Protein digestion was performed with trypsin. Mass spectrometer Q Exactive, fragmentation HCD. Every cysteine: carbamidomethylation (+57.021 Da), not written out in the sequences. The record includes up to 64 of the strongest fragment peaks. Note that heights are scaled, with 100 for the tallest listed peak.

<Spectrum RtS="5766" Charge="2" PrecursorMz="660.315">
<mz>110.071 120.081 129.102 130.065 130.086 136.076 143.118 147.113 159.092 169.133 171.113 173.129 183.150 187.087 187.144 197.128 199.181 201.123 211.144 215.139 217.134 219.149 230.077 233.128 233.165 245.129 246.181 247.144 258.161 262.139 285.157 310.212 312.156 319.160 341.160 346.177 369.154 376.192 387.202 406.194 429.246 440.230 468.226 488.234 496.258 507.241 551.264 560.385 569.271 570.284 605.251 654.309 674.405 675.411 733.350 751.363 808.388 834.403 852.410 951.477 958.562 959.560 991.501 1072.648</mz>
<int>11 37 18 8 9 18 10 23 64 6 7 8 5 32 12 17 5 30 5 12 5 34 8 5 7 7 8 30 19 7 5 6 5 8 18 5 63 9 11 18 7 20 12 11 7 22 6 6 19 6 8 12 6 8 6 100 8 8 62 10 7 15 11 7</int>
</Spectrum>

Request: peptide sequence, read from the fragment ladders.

The precursor ion at m/z 660.315 carries charge 2+, so its neutral mass is 1318.615 Da.

The y series goes from the C-terminus, and its starting value is water plus a proton (19.018):
y1 147.113: +128.095 = K
y2 262.139: +115.026 = D
y3 319.160: +57.021 = G
y4 406.194: +87.034 = S
y5 507.241: +101.047 = T
y6 654.309: +147.068 = F
y7 751.363: +97.054 = P
y8 852.410: +101.047 = T
y9 951.477: +99.067 = V
Between the last y ion and the whole peptide (MH+): 368.15 = a gap of unknown composition

The b-ion series, read from the N-terminus, with a start of 1.007 (one proton):
b? 369.154: +368.147 = a gap of unknown composition
b? 468.226: +99.072 = V
b? 569.271: +101.045 = T

The steps fix [368.147 Da]VTPFTSGDK, where a mass stands for residues that they leave open.

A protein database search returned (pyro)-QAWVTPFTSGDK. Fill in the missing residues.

368.147 = (pyro)-QAW (calculated 368.148)
Total: 1318.619 Da calculated, 1318.615 Da from the precursor.

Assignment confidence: 0.99
Peak annotations: 147.113 [y1]; 262.139 [y2]; 319.160 [y3]; 406.194 [y4]; 507.241 [y5]; 654.309 [y6]; 751.363 [y7]; 852.410 [y8]; 951.477 [y9]; 369.154 [b3]; 468.226 [b4]; 569.271 [b5]; 129.102 [y1-H2O]; 130.086 [y1-NH3]; 733.350 [y7-H2O]; 834.403 [y8-H2O]; 551.264 [b5-H2O]; 341.160 [a3]; 440.230 [a4]; 173.129 [int. VT-CO]; 201.123 [int. VT]; 217.134 [int. PF-CO]; 245.129 [int. PF]; 346.177 [int. TPF]; 387.202 [int. WVT]; 120.081 [imm(F)]; 159.092 [imm(W)]